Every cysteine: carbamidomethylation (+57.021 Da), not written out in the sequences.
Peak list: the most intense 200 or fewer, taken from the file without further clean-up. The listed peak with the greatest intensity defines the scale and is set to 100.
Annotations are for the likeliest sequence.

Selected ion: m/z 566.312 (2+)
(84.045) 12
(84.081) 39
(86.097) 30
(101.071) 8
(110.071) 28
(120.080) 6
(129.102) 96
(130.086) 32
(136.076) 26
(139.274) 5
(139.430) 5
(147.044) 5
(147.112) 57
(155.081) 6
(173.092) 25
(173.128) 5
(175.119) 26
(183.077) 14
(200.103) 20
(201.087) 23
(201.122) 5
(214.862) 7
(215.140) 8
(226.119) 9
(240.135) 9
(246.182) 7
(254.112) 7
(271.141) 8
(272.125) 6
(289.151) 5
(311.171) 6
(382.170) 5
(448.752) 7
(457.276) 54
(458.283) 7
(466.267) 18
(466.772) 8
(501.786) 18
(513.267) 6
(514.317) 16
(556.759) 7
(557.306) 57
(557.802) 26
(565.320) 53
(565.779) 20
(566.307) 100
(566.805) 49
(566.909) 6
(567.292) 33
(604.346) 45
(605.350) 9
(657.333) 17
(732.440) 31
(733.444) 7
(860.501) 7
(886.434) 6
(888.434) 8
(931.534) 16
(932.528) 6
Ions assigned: 84.045 Imm-E-H2O, 84.081 Imm-K-NH3, 101.071 Imm-Q, 120.080 Imm-F, 129.102 y1-H2O, 130.086 y1-NH3, 147.112 y1, 173.092 a2, 183.077 b2-H2O, 200.103 internal AQ, 201.087 b2, 246.182 y2, 254.112 b3-H2O, 271.141 internal AAQ, 272.125 b3, 311.171 internal PNV, 382.170 b4-H2O, 457.276 y4, 458.283 y4 13C, 466.267 y8 2+, 466.772 y8 2+ 13C, 501.786 y9 2+, 557.306 precursor-H2O 2+, 566.307 precursor 2+, 566.805 precursor 2+ 13C, 604.346 y5, 605.350 y5 13C, 657.333 b6-H2O, 732.440 y6, 733.444 y6 13C, 860.501 y7, 886.434 b8, 931.534 y8
Call: EAAQKFPNVK (very high)
Calculated mass: 1130.6084 Da | Explained intensity: 69% | Backbone bonds with an ion: 8 of 9 | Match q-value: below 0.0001 | Taxon: Nasonia vitripennis | Neutral mass: 1130.609 Da | Order not shown by the fragments: P7-N8

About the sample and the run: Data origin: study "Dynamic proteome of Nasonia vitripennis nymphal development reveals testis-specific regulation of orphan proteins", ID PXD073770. Source organism: Nasonia vitripennis. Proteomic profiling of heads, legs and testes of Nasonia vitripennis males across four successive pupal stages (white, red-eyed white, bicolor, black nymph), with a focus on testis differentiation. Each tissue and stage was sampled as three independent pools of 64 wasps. Digestion enzyme: trypsin. The data come from Q Exactive HF.